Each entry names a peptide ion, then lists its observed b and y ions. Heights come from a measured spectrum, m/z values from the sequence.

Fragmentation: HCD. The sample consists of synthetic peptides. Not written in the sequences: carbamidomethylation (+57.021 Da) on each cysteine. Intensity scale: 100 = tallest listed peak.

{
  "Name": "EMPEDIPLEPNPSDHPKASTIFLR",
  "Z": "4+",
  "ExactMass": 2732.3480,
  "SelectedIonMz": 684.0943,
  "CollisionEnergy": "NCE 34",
  "mz": [175.119, 261.090, 358.143, 435.271, 490.268, 516.814, 548.355, 560.634, 585.343, 602.213, 642.857, 673.693, 686.373, 715.297, 734.899, 736.435, 791.920, 807.472, 812.349, 840.447, 904.968, 935.567, 961.510, 1010.037, 1032.620, 1124.092, 1169.679, 1468.791],
  "RelativeIntensity": [14, 4, 2, 5, 5, 8, 2, 7, 13, 2, 3, 2, 7, 13, 100, 12, 17, 13, 2, 67, 4, 5, 4, 15, 37, 2, 8, 4],
  "annotation": ["y(1)", "b(2)", "b(3)", "y(3)", "y(13)³⁺", "y(9)²⁺", "y(4)", "y(15)³⁺", "y(10)²⁺", "b(5)", "y(11)²⁺", "y(18)³⁺", "y(12)²⁺", "b(6)", "y(13)²⁺", "y(6)", "y(14)²⁺", "y(7)", "b(7)", "y(15)²⁺", "y(16)²⁺", "y(8)", "y(17)²⁺", "y(18)²⁺", "y(9)", "y(20)²⁺", "y(10)", "y(13)"]
}

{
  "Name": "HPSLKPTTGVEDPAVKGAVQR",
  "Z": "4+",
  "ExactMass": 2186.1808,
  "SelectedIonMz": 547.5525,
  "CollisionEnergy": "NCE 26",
  "mz": [175.119, 235.119, 329.703, 379.238, 381.219, 431.743, 463.283, 509.788, 520.796, 530.305, 542.293, 585.317, 631.822, 651.697, 658.399, 663.362, 684.048, 713.886, 715.867, 757.468, 765.402, 812.936],
  "RelativeIntensity": [2, 10, 3, 3, 2, 1, 100, 2, 2, 16, 5, 2, 46, 4, 6, 8, 27, 5, 8, 3, 5, 5],
  "annotation": ["y(1)", "b(2)", "y(6)²⁺", "y(7)²⁺", "b(7)²⁺", "b(8)²⁺", "y(9)²⁺", "b(10)²⁺", "y(10)²⁺", "y(5)", "y(16)³⁺", "y(11)²⁺", "b(12)²⁺", "y(19)³⁺", "y(6)", "y(13)²⁺", "y(20)³⁺", "y(14)²⁺", "b(14)²⁺", "y(7)", "b(15)²⁺", "y(16)²⁺"]
}

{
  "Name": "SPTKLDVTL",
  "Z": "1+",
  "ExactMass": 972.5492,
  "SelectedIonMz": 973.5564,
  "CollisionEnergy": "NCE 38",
  "mz": [185.092, 233.150, 286.140, 414.235, 527.319, 642.346, 741.414],
  "RelativeIntensity": [100, 8, 60, 49, 80, 77, 22],
  "annotation": ["b(2)", "y(2)", "b(3)", "b(4)", "b(5)", "b(6)", "b(7)"]
}

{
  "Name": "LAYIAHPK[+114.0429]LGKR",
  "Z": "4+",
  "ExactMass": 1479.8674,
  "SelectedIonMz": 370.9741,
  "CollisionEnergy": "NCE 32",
  "mz": [175.119, 185.128, 348.192, 360.235, 406.759, 473.319, 475.288, 510.807, 567.349, 648.880, 715.457, 812.510, 949.569, 1020.606],
  "RelativeIntensity": [12, 7, 3, 8, 53, 11, 33, 20, 24, 7, 7, 100, 4, 3],
  "annotation": ["y(1)", "b(2)", "b(3)", "y(3)", "y(6)²⁺", "y(4)", "y(7)²⁺", "y(8)²⁺", "y(9)²⁺", "y(10)²⁺", "y(5)", "y(6)", "y(7)", "y(8)"]
}

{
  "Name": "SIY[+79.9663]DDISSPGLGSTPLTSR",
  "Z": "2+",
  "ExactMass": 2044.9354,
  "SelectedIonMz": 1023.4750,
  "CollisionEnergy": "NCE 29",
  "mz": [175.119, 201.123, 262.151, 363.199, 444.153, 559.180, 573.336, 586.817, 674.207, 674.383, 761.415, 787.291, 818.437, 874.323, 931.521, 961.355, 988.542, 1085.595, 1172.627, 1259.659, 1372.743, 1487.770, 1602.797],
  "RelativeIntensity": [2, 6, 2, 5, 10, 10, 23, 1, 29, 5, 5, 13, 25, 5, 5, 4, 5, 100, 32, 55, 6, 4, 4],
  "annotation": ["y(1)", "b(2)", "y(2)", "y(3)", "b(3)", "b(4)", "y(5)", "y(12)²⁺", "b(5)", "y(6)", "y(7)", "b(6)", "y(8)", "b(7)", "y(9)", "b(8)", "y(10)", "y(11)", "y(12)", "y(13)", "y(14)", "y(15)", "y(16)"]
}

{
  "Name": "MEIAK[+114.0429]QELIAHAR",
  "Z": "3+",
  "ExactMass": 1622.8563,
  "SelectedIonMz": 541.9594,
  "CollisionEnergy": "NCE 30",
  "mz": [175.119, 192.111, 227.630, 246.156, 261.090, 284.172, 340.714, 344.178, 374.174, 383.215, 405.235, 445.212, 454.252, 469.264, 567.336, 590.333, 625.852, 680.420, 682.394, 687.349, 746.915, 809.463, 815.408, 937.521, 944.451, 1057.535, 1179.659],
  "RelativeIntensity": [14, 6, 8, 17, 100, 8, 6, 2, 15, 33, 4, 4, 99, 6, 72, 45, 82, 34, 69, 7, 28, 34, 4, 41, 8, 5, 4],
  "annotation": ["y(1)", "y(3)²⁺", "y(4)²⁺", "y(2)", "b(2)", "y(5)²⁺", "y(6)²⁺", "b(5)²⁺", "b(3)", "y(3)", "y(7)²⁺", "b(4)", "y(4)", "y(8)²⁺", "y(5)", "y(9)²⁺", "y(10)²⁺", "y(6)", "y(11)²⁺", "b(5)", "y(12)²⁺", "y(7)", "b(6)", "y(8)", "b(7)", "b(8)", "y(9)"]
}

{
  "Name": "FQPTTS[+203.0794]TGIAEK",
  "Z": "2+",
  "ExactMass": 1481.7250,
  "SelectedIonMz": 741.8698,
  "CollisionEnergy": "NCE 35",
  "mz": [147.113, 276.134, 347.193, 460.277, 517.298, 618.346, 908.457, 1207.584],
  "RelativeIntensity": [10, 100, 26, 13, 37, 35, 11, 15],
  "annotation": ["y(1)", "b(2)", "y(3)", "y(4)", "y(5)", "y(6)", "y(7)", "b(10)"]
}

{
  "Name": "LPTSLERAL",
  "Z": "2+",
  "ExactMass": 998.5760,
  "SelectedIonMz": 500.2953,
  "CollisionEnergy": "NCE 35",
  "mz": [132.102, 211.144, 312.192, 359.240, 399.224, 434.748, 443.753, 488.283, 601.367, 688.399, 789.446, 868.489, 886.499],
  "RelativeIntensity": [1, 9, 2, 7, 2, 4, 49, 14, 17, 72, 100, 2, 30],
  "annotation": ["y(1)", "b(2)", "b(3)", "y(3)", "b(4)", "b(8)²⁺", "y(8)²⁺", "y(4)", "y(5)", "y(6)", "y(7)", "b(8)", "y(8)"]
}

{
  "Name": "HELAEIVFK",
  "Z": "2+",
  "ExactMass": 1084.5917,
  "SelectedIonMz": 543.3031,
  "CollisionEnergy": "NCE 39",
  "mz": [147.113, 267.109, 294.181, 380.193, 393.250, 451.230, 506.334, 580.273, 635.376, 693.357, 706.413, 792.425, 819.497, 948.540],
  "RelativeIntensity": [63, 71, 66, 26, 14, 26, 4, 100, 3, 61, 3, 12, 6, 4],
  "annotation": ["y(1)", "b(2)", "y(2)", "b(3)", "y(3)", "b(4)", "y(4)", "b(5)", "y(5)", "b(6)", "y(6)", "b(7)", "y(7)", "y(8)"]
}

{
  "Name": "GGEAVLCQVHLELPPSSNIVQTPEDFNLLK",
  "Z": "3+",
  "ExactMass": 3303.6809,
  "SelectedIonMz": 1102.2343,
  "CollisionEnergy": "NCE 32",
  "mz": [115.050, 147.113, 244.093, 260.197, 315.130, 373.281, 414.198, 487.324, 488.261, 527.282, 538.785, 634.392, 647.316, 687.313, 703.858, 749.419, 752.385, 800.911, 815.372, 844.427, 878.462, 887.943, 901.470, 914.440, 944.965, 949.997, 975.515, 1001.507, 1051.041, 1051.499, 1076.562, 1115.070, 1164.583, 1165.594, 1204.621, 1293.626, 1303.689, 1389.710, 1406.710, 1409.689, 1416.773, 1446.252, 1503.762, 1530.816, 1617.848, 1687.847, 1704.880, 1801.933, 1898.986],
  "RelativeIntensity": [3, 6, 9, 8, 19, 6, 14, 10, 7, 8, 2, 21, 2, 3, 4, 9, 8, 3, 5, 2, 4, 2, 5, 12, 14, 88, 91, 14, 5, 17, 52, 2, 17, 9, 29, 45, 47, 4, 100, 2, 6, 2, 5, 2, 2, 3, 2, 4, 5],
  "annotation": ["b(2)", "y(1)", "b(3)", "y(2)", "b(4)", "y(3)", "b(5)", "y(4)", "y(8)²⁺", "b(6)", "y(9)²⁺", "y(5)", "b(12)²⁺", "b(7)", "b(13)²⁺", "y(6)", "b(14)²⁺", "b(15)²⁺", "b(8)", "b(16)²⁺", "y(7)", "b(17)²⁺", "y(16)²⁺", "b(9)", "b(18)²⁺", "y(17)²⁺", "y(8)", "b(19)²⁺", "b(20)²⁺", "b(10)", "y(9)", "b(21)²⁺", "b(11)", "b(22)²⁺", "y(10)", "b(12)", "y(11)", "y(24)²⁺", "b(13)", "b(26)²⁺", "y(12)", "y(25)²⁺", "b(14)", "y(13)", "y(14)", "b(16)", "y(15)", "y(16)", "y(17)"]
}

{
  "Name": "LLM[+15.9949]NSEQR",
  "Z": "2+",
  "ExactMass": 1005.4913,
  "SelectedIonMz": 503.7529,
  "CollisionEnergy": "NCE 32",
  "mz": [175.119, 227.175, 303.178, 374.211, 390.669, 432.220, 447.211, 519.252, 633.295, 780.331, 893.415],
  "RelativeIntensity": [11, 32, 20, 8, 27, 12, 26, 26, 83, 100, 16],
  "annotation": ["y(1)", "b(2)", "y(2)", "b(3)", "y(6)²⁺", "y(3)", "y(7)²⁺", "y(4)", "y(5)", "y(6)", "y(7)"]
}

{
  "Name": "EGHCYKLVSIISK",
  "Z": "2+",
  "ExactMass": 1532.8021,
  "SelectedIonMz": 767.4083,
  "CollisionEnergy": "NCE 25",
  "mz": [147.113, 234.145, 324.130, 347.229, 484.161, 547.345, 594.298, 605.847, 646.413, 650.840, 674.376, 694.356, 702.887, 759.497, 987.472, 1074.504, 1187.588, 1210.686, 1300.672],
  "RelativeIntensity": [16, 72, 21, 40, 17, 34, 34, 14, 15, 14, 100, 18, 33, 23, 32, 15, 22, 44, 25],
  "annotation": ["y(1)", "y(2)", "b(3)", "y(3)", "b(4)", "y(5)", "b(10)²⁺", "y(10)²⁺", "y(6)", "b(11)²⁺", "y(11)²⁺", "b(12)²⁺", "y(12)²⁺", "y(7)", "b(8)", "b(9)", "b(10)", "y(10)", "b(11)"]
}